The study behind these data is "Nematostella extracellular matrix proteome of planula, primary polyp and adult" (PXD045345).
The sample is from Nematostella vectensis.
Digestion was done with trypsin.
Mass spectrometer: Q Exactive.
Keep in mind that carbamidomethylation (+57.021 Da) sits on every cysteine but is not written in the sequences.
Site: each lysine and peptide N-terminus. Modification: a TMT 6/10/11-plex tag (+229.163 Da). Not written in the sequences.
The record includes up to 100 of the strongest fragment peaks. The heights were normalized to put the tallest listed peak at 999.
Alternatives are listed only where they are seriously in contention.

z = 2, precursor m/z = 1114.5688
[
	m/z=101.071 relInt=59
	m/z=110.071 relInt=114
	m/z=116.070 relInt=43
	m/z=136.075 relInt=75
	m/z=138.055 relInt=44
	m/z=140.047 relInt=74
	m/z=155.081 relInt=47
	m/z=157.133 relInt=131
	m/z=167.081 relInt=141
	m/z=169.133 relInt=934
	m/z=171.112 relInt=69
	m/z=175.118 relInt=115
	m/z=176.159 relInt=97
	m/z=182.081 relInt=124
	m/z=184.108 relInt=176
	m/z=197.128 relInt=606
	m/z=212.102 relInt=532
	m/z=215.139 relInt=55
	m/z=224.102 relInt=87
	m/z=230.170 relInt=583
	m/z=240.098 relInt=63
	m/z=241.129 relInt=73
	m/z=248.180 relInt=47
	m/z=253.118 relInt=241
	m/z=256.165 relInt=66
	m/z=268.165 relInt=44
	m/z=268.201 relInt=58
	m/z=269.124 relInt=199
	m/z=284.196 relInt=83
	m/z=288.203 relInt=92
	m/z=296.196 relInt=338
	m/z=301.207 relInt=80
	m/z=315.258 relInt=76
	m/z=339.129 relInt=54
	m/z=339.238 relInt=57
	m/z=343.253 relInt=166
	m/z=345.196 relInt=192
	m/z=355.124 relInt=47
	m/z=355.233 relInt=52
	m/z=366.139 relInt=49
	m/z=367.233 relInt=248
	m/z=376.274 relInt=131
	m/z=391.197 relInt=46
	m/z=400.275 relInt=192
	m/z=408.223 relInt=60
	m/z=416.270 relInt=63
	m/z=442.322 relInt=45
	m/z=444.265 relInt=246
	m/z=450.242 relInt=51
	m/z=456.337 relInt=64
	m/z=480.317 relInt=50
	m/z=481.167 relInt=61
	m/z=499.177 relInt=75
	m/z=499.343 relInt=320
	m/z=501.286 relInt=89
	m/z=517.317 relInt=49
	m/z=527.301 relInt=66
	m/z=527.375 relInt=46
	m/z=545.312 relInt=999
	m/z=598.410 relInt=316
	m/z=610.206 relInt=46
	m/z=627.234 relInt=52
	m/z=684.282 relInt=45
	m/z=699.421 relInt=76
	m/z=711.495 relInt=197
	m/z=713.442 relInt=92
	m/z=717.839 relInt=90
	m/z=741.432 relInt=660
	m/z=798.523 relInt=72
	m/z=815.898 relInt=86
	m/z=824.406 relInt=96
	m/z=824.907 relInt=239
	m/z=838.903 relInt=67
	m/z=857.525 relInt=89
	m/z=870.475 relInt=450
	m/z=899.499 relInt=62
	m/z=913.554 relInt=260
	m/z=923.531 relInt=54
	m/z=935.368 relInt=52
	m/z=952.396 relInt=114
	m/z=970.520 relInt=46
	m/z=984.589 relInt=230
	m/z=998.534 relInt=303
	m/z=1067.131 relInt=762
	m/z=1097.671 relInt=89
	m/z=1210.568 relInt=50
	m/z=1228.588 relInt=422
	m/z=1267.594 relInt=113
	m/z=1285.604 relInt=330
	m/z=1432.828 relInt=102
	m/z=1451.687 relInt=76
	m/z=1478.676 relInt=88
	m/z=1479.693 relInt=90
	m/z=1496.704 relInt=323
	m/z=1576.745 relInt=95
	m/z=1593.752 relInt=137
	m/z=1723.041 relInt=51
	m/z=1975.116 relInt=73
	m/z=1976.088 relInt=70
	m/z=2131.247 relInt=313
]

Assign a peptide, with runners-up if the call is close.
DVTPVEQDDGPNPVVAIAY
Certainty: almost certain

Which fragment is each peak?
b3 at 545.312 | b5 at 741.432 | intact tag at 230.170 | b6 at 870.475 | b9 at 1228.588 | int(PVV) at 296.196 | b10 at 1285.604 | b12 at 1496.704 | b7 at 998.534 | int(PVVA) at 367.233 | b2 at 444.265 | y2 at 253.118 | int(GPN) at 269.124 | b1 at 345.196 | b13 at 1593.752 | y1 at 182.081 | b10-H2O at 1267.594 | a5 at 713.442 | int(VAI) at 284.196 | Imm-Y at 136.075 | b3-H2O at 527.301 | int(AIA) at 256.165 | a2 at 416.270 | int(PNPV) at 408.223 | Imm-Q at 101.071 | int(VAIA) at 355.233 | int(PVVAI) at 480.317 | b9-H2O at 1210.568 | a3 at 517.317 | int(PVEQDD) at 684.282

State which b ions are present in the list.
b1, b2, b3, b5, b6, b7, b9, b10, b12 and b13.

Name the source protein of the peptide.
Protein farnesyltransferase/geranylgeranyltransferase type-1 subunit alpha (NEMVEDRAFT_v1g158576, A7RH36), residues 24 to 42.

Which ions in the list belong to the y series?
y1 and y2.